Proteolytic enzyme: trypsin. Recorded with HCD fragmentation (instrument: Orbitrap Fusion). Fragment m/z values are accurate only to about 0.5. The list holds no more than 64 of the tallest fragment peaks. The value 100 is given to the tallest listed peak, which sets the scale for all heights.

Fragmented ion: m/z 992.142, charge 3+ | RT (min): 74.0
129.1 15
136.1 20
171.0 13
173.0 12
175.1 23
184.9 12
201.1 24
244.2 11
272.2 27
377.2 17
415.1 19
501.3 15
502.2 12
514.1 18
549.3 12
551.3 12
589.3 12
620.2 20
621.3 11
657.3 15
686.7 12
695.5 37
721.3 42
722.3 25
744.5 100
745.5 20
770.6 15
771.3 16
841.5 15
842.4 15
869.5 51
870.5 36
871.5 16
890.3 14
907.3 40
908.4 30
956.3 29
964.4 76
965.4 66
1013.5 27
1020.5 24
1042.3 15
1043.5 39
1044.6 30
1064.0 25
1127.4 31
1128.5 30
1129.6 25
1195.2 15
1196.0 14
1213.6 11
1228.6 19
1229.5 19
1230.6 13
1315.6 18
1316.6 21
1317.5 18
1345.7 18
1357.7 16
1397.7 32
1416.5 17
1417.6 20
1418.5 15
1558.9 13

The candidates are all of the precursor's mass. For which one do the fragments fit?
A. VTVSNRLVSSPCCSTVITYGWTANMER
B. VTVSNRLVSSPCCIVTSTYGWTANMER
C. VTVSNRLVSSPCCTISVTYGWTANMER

VTVSNRLVSSPCCIVTSTYGWTANMER, option B.

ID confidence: near certain
Peak assignments:
964.4,y8
869.5,b8
721.3,y6
907.3,y7
1043.5,b10
870.5,b8 M+1
1127.4,y9
1044.6,b10 M+1
272.2,a3
722.3,y6 M+1
201.1,b2
175.1,y1
620.2,y5
136.1,imm. Y
1228.6,y10
1315.6,y11
1416.5,y12
771.3,b15-NH3++ or b15-H2O++
841.5,a8
770.6,b7
501.3,b5
657.3,b6
890.3,y7-NH3
173.0,a2
549.3,y4
1213.6,b23++